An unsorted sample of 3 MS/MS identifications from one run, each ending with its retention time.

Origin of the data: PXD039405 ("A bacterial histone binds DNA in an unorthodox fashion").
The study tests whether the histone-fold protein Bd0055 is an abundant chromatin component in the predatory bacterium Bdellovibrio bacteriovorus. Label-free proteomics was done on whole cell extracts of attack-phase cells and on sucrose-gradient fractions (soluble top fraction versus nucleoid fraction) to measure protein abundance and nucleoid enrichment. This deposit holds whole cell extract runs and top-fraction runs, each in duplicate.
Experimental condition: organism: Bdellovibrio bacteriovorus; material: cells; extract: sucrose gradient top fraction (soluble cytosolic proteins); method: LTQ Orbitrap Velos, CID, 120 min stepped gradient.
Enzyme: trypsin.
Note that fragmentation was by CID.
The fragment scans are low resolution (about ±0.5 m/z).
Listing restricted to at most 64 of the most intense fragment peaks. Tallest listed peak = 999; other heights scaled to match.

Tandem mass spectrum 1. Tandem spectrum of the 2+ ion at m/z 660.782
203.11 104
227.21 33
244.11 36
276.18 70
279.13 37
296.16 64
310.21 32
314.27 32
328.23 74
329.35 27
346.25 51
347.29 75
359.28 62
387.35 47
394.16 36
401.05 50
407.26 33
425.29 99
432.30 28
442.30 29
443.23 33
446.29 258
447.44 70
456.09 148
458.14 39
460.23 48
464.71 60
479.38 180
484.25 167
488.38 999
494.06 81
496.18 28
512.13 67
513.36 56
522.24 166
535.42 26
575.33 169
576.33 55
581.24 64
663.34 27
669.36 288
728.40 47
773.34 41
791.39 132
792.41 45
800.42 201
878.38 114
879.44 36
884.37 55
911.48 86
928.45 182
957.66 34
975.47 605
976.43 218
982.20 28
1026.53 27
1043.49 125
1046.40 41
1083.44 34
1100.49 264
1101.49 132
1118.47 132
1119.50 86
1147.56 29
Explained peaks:
y2 +PS	203.11
y3 +R	359.28
y4 +S	446.29
y5 +E	575.33
y7 +ES	791.39
y8 +S	878.38
y9 +P	975.47
y9++	488.38
b3 +ESE	346.25
b4 +P	443.23
b10	1118.47
y7-H2O	773.34
y9-H2O++	479.38
b3-H2O	328.23
b4-H2O	425.29
b5-H2O	512.13
b7-H2O	728.40
b10-H2O	1100.49
y4 13C	447.44
y5 13C	576.33
y7 13C	792.41
y8 13C	879.44
y9 13C	976.43
b10 13C	1119.50
Match: ESEPSESESRPS
Chance of being right: 0.99
Also possible: none
Retention time: 31.7 min

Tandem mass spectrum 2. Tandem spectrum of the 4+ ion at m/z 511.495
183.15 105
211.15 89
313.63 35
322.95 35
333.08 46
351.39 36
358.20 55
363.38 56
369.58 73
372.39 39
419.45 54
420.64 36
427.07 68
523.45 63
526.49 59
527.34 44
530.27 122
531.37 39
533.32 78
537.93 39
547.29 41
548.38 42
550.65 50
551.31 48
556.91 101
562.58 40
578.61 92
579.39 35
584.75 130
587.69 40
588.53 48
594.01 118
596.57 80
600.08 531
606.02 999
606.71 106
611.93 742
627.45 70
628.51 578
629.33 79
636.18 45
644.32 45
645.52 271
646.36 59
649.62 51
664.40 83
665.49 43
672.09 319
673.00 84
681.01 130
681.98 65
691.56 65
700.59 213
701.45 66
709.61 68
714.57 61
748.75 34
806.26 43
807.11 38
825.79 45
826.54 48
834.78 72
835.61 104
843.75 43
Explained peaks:
y4	533.32
y5 +M	664.40
y9++	600.08
y10++ +G	628.51
y11++ +S	672.09
y12++ +G	700.59
y16+++	611.93
b2 +PI	211.15
b3 +F	358.20
b5 +GD	530.27
b6 +N	644.32
a2	183.15
b5 13C	531.37
y5 13C	665.49
Match: PIFGDNGSGM[Oxidation]HIHMSLWK
Chance of being right: 0.90
Also possible: PIFGDNGSGMHIHM[Oxidation]SLWK - 0.10
The site of the modification is ambiguous.
Retention time: 100.7 min

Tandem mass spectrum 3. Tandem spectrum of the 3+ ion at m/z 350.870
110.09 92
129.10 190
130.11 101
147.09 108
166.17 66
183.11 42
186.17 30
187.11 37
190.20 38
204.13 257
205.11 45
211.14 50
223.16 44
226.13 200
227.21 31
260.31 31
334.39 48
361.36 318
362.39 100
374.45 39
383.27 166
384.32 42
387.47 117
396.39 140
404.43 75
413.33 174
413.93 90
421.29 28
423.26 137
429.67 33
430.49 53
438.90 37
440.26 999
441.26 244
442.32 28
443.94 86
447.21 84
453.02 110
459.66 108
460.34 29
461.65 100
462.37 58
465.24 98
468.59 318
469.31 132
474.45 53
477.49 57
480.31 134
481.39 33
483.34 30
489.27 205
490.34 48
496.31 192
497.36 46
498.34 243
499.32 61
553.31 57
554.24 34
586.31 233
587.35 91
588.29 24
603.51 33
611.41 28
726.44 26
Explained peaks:
y1 +K	147.09
y2 +L	260.31
y3 +T	361.36
y4 +H	498.34
y5 +I	611.41
y6 +D	726.44
y7++ +V	413.33
y8++ +Q	477.49
b2 +PQ	226.13
b4 +VD	440.26
b5 +I	553.31
b7++ +HT	396.39
b8++ +L	453.02
y1-H2O	129.10
y4-H2O	480.31
y8-H2O++	468.59
b4-NH3	423.26
b7-H2O++	387.47
b8-H2O++	443.94
Imm-H	110.09
y3 13C	362.39
b4 13C	441.26
y4-H2O 13C	481.39
y4 13C	499.32
Match: PQVDIHTLK
Chance of being right: 0.99
Also possible: none
Retention time: 52.7 min